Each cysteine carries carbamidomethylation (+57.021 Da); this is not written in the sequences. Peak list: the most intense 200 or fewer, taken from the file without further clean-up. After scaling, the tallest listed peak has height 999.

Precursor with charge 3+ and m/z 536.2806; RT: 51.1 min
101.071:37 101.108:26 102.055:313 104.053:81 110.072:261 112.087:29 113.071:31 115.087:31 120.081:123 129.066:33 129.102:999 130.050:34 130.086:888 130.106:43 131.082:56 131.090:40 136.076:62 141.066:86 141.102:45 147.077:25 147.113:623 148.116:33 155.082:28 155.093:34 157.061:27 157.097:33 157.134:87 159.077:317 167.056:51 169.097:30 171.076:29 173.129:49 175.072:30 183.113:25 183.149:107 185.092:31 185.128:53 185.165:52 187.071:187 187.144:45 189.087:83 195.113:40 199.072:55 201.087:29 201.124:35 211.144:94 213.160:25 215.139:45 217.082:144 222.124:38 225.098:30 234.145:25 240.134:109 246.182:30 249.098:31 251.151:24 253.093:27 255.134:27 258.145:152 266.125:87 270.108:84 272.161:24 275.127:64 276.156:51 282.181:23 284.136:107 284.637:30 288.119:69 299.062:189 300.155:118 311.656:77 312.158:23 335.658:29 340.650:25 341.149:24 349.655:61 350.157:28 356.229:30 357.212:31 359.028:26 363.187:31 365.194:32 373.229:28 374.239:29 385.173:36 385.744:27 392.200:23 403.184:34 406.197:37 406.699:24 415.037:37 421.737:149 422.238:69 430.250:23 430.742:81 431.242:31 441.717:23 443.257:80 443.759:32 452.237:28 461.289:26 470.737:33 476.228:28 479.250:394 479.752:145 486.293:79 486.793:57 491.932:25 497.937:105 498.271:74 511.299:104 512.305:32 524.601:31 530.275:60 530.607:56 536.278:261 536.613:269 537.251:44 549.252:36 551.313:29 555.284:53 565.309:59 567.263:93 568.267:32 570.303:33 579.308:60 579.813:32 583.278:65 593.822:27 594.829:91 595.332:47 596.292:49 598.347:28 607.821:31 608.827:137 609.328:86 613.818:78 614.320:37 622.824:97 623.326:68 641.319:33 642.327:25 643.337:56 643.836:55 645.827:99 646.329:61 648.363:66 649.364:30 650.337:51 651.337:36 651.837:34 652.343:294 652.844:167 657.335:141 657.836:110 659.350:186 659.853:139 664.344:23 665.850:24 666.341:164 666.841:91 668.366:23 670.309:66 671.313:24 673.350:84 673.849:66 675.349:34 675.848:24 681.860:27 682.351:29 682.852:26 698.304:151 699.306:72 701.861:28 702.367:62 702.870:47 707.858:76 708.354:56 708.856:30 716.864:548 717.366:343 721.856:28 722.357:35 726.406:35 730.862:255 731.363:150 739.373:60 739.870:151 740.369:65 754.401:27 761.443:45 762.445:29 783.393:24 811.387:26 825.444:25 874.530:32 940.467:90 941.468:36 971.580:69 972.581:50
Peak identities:
mz,ion
101.11,immonium K
102.06,immonium E
104.05,immonium M
112.09,immonium R-NH3
129.10,y1-H2O
130.09,y1-NH3
130.11,y1-H2O M+1
131.09,y1-NH3 M+1
147.11,y1
148.12,y1 M+1
159.08,a2
187.07,b2
258.15,y2-H2O
272.16,a3
276.16,y2
300.16,b3
363.19,y3
403.18,int(DLSS)
421.74,b7^2
422.24,b7^2 M+1
470.74,b8-NH3^2
479.25,b8^2
479.75,b8^2 M+1
497.94,y13^3
498.27,y13^3 M+1
530.28,prec-H2O^3
530.61,prec-H2O^3 M+1
536.28,prec^3
536.61,prec^3 M+1
570.30,b10-H2O^2
579.31,b10^2
579.81,b10^2 M+1
596.29,y10-NH3^2
613.82,b11-H2O^2
614.32,b11-H2O^2 M+1
622.82,b11^2
623.33,b11^2 M+1
645.83,y11-NH3^2
646.33,y11-NH3^2 M+1
650.34,y6
651.34,y6 M+1
657.34,b12-H2O^2
657.84,b12-H2O^2 M+1
666.34,b12^2
666.84,b12^2 M+1
702.37,y12-NH3^2
702.87,y12-NH3^2 M+1
721.86,b13-H2O^2
722.36,b13-H2O^2 M+1
730.86,b13^2
731.36,b13^2 M+1
825.44,b7-NH3
940.47,b8-NH3
941.47,b8-NH3 M+1
Peptide: DALVRMRDLSSSEK (99%)
Molecular formula: C65H115N21O24S
Monoisotopic mass: 1605.8145 Da
Matched intensity: 46%
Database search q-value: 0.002
Source protein: Dynactin subunit 1 (Dctn1, O08788)
Residues: 372-385
Organism: Mus musculus
Residues the ladder does not order: V4-R7, L9-S10

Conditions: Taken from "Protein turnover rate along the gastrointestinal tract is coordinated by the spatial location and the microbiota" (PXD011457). In terms of species, the sample is from Mus musculus. Experimental condition: fraction: SAX fraction pH 11. The proteins underwent trypsin digestion. The fragmentation method was HCD.